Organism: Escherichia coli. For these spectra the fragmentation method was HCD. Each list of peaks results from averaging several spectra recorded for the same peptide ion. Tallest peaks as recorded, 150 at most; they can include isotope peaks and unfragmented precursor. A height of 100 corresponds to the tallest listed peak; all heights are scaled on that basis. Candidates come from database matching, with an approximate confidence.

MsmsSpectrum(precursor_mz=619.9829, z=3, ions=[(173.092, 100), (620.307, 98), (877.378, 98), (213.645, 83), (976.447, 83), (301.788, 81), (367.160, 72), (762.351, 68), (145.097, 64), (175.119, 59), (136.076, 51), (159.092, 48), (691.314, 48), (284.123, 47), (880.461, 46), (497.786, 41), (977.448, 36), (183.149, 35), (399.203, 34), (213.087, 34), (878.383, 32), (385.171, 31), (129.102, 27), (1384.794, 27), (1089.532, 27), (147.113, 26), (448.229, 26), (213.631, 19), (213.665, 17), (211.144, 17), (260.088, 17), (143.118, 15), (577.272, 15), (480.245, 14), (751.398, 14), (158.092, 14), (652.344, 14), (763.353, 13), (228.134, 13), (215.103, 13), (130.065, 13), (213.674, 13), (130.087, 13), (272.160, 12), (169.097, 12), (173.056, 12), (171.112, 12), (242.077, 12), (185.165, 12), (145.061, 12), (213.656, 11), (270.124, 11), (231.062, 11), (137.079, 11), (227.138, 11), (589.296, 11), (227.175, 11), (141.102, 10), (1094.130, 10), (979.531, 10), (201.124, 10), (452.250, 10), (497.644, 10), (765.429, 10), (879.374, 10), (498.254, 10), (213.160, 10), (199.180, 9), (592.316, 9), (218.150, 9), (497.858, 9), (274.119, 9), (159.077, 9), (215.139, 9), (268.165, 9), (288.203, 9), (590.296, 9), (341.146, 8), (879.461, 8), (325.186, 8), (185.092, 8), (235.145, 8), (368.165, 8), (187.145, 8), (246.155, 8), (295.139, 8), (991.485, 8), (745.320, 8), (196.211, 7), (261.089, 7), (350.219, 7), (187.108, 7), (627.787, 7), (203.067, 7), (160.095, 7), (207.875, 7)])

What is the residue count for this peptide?
It contains 17 residues.

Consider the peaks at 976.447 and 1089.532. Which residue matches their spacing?
The gap is 113.085, which matches leucine or isoleucine (L/I), residue mass 113.084.

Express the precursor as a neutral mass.
First m/z − 1.00728, then × 3: 1856.927 Da.

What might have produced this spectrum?
TAVPDATLIVDANESWR (confidence 99%)

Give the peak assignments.
175.119 (y1+ +R) | 448.229 (y3+ +SW) | 577.272 (y4+ +E) | 691.314 (y5+ +N) | 762.351 (y6+ +A) | 877.378 (y7+ +D) | 976.447 (y8+ +V) | 1089.532 (y9+ +I) | 173.092 (b2+ +TA) | 272.160 (b3+ +V) | 158.092 (y1-NH3+) | 745.320 (y6-NH3+) | 751.398 (b8-H2O+) | 145.097 (a2+) | 268.165 (int. AVP) | 284.123 (int. PDA) | 385.171 (int. PDAT) | 498.254 (int. PDATL) | 159.092 (W immonium) | 160.095 (W immonium M+1) | 763.353 (y6+ M+1) | 878.383 (y7+ M+1) | 879.374 (y7+ M+2) | 977.448 (y8+ M+1)

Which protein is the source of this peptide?
L-Ala-D/L-Glu epimerase (ycjG, P51981), residues 166 to 182.

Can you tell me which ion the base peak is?
The ion b2+ gives the peak at m/z 173.092; it corresponds to the first 2 residues (TA), charge 1+.